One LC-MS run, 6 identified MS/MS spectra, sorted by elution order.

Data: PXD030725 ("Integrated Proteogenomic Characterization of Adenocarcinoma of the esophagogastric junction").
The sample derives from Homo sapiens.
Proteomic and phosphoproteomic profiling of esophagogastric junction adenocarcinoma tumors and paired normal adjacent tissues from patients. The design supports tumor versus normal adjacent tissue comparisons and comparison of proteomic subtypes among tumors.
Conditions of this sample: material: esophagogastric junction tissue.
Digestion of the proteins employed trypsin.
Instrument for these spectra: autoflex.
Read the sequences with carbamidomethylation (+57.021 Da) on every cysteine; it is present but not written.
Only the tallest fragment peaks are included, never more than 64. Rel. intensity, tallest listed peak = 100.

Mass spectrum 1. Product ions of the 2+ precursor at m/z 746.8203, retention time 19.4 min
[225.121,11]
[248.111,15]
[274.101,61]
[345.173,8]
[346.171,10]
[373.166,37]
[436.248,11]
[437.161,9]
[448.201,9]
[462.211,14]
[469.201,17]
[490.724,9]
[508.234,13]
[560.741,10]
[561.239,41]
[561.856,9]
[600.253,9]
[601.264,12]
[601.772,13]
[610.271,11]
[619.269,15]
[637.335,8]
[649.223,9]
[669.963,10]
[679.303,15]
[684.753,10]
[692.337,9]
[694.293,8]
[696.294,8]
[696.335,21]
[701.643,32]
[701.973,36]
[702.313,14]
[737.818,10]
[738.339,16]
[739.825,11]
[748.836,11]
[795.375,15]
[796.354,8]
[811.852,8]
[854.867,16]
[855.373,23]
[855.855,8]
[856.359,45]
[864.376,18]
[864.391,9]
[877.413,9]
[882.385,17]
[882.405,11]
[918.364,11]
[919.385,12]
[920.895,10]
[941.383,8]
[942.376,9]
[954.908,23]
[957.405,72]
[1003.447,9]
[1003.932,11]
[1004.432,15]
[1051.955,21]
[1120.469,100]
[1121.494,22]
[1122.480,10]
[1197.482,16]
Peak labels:
274.101: b3
345.173: a4
373.166: b4
469.201: y4
560.741: y9^2
601.264: y10-H2O^2
601.772: y10-H2O^2 13C
610.271: y10^2
619.269: b6-H2O
679.303: y6-NH3
694.293: b12^2
696.335: y6
737.818: prec-H2O^2
856.359: y7
957.405: y8
1120.469: y9
Putative peptide: SGEVYTCQVEHPS
Reliability: 0.99
Mods: only the fixed ones

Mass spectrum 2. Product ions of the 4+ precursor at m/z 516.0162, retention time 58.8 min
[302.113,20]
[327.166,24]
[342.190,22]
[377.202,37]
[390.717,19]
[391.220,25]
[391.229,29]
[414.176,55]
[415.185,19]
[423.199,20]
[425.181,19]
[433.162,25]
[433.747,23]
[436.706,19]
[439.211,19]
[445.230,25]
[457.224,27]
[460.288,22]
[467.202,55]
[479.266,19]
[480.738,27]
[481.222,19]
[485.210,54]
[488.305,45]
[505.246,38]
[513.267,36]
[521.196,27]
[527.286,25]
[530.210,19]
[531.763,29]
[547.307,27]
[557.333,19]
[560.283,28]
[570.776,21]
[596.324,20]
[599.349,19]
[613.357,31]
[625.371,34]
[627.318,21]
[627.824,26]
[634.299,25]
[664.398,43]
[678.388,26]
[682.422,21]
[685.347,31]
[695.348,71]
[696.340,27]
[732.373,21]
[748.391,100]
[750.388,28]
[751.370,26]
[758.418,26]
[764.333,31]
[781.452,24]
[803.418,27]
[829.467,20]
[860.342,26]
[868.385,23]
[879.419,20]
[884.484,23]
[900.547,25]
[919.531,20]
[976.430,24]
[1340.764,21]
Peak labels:
391.229: y7^2
414.176: b3
423.199: GVHE internal
467.202: b4-H2O
485.210: b4
488.305: y4
513.267: y9^2
570.776: y10^2
627.318: y11^2
627.824: y11^2 13C
695.348: b6
781.452: y7
Putative peptide: EFHAPLIIDEN(+0.98)GVHELVK
Reliability: 0.95
Mods: deamidation on N11

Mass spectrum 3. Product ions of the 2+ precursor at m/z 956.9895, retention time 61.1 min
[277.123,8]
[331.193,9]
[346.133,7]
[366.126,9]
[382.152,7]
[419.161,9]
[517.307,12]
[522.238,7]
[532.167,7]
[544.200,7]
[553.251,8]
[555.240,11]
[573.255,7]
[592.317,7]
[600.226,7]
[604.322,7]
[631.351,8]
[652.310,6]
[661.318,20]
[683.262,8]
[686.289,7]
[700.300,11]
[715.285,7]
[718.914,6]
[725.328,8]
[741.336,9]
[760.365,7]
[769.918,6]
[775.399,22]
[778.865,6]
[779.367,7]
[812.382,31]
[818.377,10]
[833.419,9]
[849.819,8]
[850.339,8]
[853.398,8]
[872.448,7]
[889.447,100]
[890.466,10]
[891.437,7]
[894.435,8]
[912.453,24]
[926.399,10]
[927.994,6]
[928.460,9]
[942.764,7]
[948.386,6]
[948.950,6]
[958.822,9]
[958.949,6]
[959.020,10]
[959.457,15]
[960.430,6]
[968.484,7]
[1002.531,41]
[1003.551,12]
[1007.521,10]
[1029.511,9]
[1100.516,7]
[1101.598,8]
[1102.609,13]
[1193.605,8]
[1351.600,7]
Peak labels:
366.126: SYD internal
517.307: y5
555.240: YDYL internal
631.351: y7
775.399: y9
812.382: b7
889.447: y11
1002.531: y12
1101.598: y13
Putative peptide: VASYDYLVIGGGSGGLASAR
Reliability: 0.90
Mods: none

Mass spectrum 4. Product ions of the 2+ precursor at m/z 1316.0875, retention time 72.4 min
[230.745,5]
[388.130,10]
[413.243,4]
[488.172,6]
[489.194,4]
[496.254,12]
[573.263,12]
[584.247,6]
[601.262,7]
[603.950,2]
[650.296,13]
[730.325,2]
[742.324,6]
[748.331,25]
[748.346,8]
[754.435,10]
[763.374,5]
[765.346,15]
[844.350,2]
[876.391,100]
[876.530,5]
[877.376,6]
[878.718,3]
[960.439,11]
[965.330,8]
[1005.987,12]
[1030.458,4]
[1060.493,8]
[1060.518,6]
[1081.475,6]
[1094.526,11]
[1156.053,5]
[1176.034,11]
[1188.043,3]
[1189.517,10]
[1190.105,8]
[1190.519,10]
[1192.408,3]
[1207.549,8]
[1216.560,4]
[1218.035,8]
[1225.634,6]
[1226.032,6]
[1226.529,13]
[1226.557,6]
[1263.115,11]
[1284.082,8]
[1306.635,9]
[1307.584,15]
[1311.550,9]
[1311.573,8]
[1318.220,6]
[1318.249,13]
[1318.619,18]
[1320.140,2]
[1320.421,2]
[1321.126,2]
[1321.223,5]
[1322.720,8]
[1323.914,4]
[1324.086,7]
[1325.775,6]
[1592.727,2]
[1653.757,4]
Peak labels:
488.172: b4
601.262: b5
730.325: b6-H2O
748.331: b6
763.374: y6
876.391: b7
960.439: y9-H2O
1060.493: b9
1189.517: b10-H2O
1190.519: b10-NH3
1207.549: b10
1216.560: b22-H2O^2
1284.082: prec-CH4SO^2
1307.584: prec-NH3^2
1311.550: y12
1653.757: b14
Putative peptide: CPETLFQPSFIGM(+15.99)ESAGIHETTY
Reliability: 0.90
Mods: oxidation on M13

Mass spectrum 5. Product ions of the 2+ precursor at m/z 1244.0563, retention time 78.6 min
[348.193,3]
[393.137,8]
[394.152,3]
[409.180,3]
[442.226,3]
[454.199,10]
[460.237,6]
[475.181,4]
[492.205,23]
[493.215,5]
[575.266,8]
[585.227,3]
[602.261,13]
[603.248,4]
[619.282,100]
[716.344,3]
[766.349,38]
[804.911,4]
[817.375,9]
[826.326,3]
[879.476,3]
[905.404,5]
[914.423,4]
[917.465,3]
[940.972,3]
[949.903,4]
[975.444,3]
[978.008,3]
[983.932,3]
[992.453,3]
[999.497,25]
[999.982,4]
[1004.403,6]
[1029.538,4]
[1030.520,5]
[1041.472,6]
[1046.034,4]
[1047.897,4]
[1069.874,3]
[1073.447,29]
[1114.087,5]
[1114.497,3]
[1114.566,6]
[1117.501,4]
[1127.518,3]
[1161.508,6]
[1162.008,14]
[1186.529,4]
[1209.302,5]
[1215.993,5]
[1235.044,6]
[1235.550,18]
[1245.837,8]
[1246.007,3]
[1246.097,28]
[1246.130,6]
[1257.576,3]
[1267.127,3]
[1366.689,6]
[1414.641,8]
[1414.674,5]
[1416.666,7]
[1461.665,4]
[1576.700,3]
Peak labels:
602.261: y6-NH3
619.282: y6
766.349: y7
1073.447: y9
1161.508: b21^2
1162.008: b21^2 13C
1186.529: y10
1235.044: prec-H2O^2
1235.550: prec-NH3^2
1257.576: y11
Putative peptide: QTFTGHESDINAICFFPNGNAF
Reliability: 0.90
Mods: only the fixed ones

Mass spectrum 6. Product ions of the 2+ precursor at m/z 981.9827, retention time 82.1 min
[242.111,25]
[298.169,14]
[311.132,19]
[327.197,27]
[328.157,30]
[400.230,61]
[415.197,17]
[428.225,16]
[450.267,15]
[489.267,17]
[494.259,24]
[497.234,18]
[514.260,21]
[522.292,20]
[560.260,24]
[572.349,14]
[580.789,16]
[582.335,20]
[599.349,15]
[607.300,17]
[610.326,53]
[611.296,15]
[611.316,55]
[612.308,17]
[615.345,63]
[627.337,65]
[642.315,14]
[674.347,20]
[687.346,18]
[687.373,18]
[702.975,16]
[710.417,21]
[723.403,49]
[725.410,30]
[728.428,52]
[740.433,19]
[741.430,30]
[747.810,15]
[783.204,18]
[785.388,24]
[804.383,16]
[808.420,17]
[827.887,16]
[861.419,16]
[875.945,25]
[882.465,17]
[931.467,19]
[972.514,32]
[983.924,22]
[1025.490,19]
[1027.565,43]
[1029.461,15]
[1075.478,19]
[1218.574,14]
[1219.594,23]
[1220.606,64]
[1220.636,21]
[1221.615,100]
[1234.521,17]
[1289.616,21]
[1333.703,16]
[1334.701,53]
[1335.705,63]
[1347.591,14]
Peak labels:
242.111: b3
400.230: y3
450.267: b5-H2O
489.267: LFLD internal
560.260: y4
615.345: b6
710.417: b7-H2O
728.428: b7
804.383: y13^2
972.514: b9
1218.574: b11
1234.521: y10
1289.616: b12
1347.591: y11
Putative peptide: GPSLLFLDEMDALCPQR at M+1
Reliability: 0.95
Mods: only the fixed ones